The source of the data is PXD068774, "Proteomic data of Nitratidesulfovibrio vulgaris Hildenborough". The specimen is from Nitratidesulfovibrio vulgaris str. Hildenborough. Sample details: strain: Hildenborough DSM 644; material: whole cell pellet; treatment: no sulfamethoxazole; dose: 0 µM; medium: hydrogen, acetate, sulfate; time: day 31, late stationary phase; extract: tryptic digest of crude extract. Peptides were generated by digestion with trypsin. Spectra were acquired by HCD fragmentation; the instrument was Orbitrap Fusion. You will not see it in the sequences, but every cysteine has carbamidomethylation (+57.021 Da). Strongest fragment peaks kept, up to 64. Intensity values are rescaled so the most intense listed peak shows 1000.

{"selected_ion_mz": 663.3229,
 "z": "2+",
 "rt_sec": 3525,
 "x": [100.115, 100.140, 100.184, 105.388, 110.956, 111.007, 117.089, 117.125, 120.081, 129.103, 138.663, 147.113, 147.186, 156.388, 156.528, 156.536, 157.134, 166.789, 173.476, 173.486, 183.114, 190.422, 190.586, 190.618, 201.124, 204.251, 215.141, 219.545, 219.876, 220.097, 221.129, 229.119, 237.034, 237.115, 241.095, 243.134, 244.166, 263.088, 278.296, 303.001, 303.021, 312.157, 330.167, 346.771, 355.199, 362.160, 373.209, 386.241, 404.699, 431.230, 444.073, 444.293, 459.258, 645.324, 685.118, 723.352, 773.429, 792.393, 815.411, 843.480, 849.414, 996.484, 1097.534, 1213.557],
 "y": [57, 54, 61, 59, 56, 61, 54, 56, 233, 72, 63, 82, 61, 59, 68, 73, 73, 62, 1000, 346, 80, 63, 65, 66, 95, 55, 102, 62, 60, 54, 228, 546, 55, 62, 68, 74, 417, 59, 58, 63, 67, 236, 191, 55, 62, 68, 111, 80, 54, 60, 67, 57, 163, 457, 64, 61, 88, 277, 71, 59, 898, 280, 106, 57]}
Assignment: LDTFGFGESQPK
ID confidence: very high
Mods: none
Theoretical neutral mass: 1324.6299 Da
Error: +1.0 ppm
Protein's organism: Nitratidesulfovibrio vulgaris
Measured neutral mass: 1324.631 Da
Residues whose order the peaks leave open: L1-D2, G7-E8, S9-Q10
Fragment matches: {"147.113": "y1", "244.166": "y2", "459.258": "y4", "645.324": "y6", "792.393": "y7", "849.414": "y8", "996.484": "y9", "1097.534": "y10", "229.119": "b2", "330.167": "b3", "129.103": "y1-18", "355.199": "y3-17", "312.157": "b3-18", "201.124": "a2", "120.081": "imm. F"}